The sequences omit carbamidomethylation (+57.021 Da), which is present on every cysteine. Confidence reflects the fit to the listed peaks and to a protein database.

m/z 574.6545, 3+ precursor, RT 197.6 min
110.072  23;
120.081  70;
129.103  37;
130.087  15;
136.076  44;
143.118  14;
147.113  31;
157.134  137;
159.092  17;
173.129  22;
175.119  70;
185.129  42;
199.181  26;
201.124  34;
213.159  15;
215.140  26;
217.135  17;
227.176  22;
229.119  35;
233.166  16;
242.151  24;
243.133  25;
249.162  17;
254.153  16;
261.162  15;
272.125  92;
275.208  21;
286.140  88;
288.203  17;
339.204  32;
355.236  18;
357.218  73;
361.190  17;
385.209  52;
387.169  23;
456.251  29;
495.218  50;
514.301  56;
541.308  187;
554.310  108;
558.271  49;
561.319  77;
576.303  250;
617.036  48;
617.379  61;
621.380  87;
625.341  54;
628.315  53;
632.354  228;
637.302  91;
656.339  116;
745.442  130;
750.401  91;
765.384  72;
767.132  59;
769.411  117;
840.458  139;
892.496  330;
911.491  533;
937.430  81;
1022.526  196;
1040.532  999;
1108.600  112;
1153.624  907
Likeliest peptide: AILDGVIEAAIDHEKK (prob. 0.99)
Calculated monoisotopic mass: 1720.9359 Da | Precursor error: +3.3 ppm | Intensity explained: 61% | Cleavages seen: 10 of 15 | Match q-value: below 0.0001 | Observed mass: 1720.942 Da
Annotation: y1 = 147.11 | y2 = 275.21 | y4 = 541.31 | y5 = 656.34 | y6 = 769.41 | y6++ = 385.21 | y7 = 840.46 | y8 = 911.49 | y8++ = 456.25 | y9 = 1040.53 | y10 = 1153.62 | b2 = 185.13 | y1-H2O = 129.10 | y1-NH3 = 130.09 | y9-H2O = 1022.53 | a2 = 157.13 | internal IL-CO = 199.18 | internal LD-CO = 201.12 | internal VI = 213.16 | internal IE-CO = 215.14 | internal IL = 227.18 | internal LD = 229.12 | internal IE = 243.13 | internal DGV = 272.13 | internal LDG = 286.14 | internal IDHE = 495.22 | Imm-H = 110.07

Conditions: Species in the dataset: Homo sapiens and Toxoplasma gondii RH. Enzyme: trypsin. Spectra were acquired on Q Exactive HF.